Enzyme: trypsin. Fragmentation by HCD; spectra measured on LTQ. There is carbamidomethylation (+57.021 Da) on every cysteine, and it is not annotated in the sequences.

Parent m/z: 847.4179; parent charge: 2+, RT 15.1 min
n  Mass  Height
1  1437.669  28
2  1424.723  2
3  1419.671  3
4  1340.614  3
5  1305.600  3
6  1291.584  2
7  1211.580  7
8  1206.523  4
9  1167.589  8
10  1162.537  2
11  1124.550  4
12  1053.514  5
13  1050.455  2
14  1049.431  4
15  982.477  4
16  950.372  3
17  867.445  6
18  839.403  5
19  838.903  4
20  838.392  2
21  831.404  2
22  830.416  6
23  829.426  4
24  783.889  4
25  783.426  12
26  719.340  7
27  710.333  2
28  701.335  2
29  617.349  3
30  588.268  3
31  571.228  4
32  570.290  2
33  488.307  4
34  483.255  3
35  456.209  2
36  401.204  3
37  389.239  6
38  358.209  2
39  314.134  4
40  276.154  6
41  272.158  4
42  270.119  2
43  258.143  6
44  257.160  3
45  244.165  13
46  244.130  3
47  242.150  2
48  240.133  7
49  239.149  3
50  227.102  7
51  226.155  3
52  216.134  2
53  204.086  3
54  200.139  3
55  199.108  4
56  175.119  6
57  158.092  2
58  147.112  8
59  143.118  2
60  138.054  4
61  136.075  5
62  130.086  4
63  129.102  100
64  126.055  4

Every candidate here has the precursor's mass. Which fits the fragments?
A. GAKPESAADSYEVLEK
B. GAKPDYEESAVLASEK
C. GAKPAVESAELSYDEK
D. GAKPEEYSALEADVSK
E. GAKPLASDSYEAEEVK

(A)
Matched b and y fragment ions: 18 for A, 6 for B, 6 for C, 7 for D and 5 for E.

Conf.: confident, 99%
Assignments: 129.102 y(1)-H2O, 130.086 y(1)-NH3, 136.075 immonium Y, 147.112 y(1), 239.149 b(3)-H2O, 240.133 b(3)-NH3, 257.160 b(3), 258.143 y(2)-H2O, 276.154 y(2), 314.134 PES internal, 389.239 y(3), 456.209 PESAA internal, 483.255 b(5), 488.307 y(4), 570.290 b(6), 617.349 y(5), 701.335 b(14)-NH3++, 710.333 y(13)-H2O++, 719.340 y(13)++, 838.903 parent-NH3++, 839.403 parent-NH3++ M+1, 867.445 y(7), 982.477 y(8), 1053.514 y(9), 1124.550 y(10), 1206.523 b(12), 1211.580 y(11), 1305.600 b(13), 1340.614 y(12), 1419.671 y(13)-H2O, 1437.669 y(13)